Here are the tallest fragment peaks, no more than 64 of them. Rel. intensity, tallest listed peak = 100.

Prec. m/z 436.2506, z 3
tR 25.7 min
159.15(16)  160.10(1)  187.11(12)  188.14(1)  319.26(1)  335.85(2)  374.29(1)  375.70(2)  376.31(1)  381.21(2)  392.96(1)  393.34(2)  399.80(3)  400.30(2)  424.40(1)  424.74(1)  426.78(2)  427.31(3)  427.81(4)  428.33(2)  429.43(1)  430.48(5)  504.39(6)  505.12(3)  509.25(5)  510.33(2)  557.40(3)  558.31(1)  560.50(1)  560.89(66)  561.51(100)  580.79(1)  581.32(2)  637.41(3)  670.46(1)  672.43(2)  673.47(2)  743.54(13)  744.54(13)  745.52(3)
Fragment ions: 509.25 y4+; 637.41 y5+; 504.39 y8++; 560.89 y9++; 187.11 b2+; 399.80 b7++; 159.15 a2+; 430.48 p-H2O+++; 510.33 y4+ M+1
ID: SVIELQQYAKK [98%]
Calculated monoisotopic mass: 1305.7293 Da; Share of listed intensity explained: 40%; From protein: Microprocessor complex subunit DGCR8 (DGCR8, Q8WYQ5); Neutral mass: 1305.730 Da

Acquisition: Source organism: Homo sapiens. Sample conditions: material: DGCR8 protein gel band; genotype: control; extract: in-gel tryptic digest. Peptides were produced with trypsin as the protease. MS instrument: Orbitrap Fusion | fragmentation: CID. Fragment m/z values are accurate only to about 0.5.